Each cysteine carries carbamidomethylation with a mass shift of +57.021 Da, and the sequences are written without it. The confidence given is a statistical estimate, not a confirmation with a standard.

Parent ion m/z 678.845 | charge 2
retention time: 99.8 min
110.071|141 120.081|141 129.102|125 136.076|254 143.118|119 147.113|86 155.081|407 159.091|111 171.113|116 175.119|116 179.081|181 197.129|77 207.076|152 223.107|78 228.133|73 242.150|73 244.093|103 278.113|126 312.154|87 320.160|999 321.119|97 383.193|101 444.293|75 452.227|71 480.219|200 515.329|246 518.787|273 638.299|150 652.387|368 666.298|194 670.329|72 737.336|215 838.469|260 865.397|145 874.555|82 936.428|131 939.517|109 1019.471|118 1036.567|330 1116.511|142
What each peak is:
175.119,y1 +R
444.293,y4 +IVG
515.329,y5 +A
652.387,y6 +H
838.469,y7 +W
939.517,y8 +T
1036.567,y9 +P
518.787,y9^2+
207.076,b1 +[Carbamyl]-Y
321.119,b2 +N
179.081,a1
670.329,prec-NH3^2+
110.071,imm(H)
136.076,imm(Y)
159.091,imm(W)
Candidate: [Carbamyl]-YNPTWHAIVGR, probability 90%
Modified residues: carbamylation on the N-terminus
Molecular formula: C62H89N19O16
Matched intensity: 40%
Bond coverage: 8 of 10

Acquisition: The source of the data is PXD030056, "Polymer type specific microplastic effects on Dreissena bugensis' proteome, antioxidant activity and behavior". Organism(s): Dreissena rostriformis bugensis. Sample details: material: digestive gland. The digesting enzyme was trypsin. Source instrument: Q Exactive HF-X.